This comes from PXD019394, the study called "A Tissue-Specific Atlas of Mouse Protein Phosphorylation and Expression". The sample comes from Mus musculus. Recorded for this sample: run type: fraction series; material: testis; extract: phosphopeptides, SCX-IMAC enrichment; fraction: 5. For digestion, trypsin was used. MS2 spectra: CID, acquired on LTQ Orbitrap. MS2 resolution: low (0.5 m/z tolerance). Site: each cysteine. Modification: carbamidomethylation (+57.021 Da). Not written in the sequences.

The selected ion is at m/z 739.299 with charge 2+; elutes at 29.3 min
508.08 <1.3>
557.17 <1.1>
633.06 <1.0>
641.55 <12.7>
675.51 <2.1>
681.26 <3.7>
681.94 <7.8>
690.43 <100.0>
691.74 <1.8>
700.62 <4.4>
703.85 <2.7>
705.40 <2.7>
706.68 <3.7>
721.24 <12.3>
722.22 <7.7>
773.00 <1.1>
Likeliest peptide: (-17.03)-QQAS(+79.97)KS(+79.97)PYNGVR
Confidence: about even, 60%
Runners-up: none in contention
Observed mass: 1476.583 Da
Peak assignments: 690.43 = parent-H3PO4++, 705.40 = y6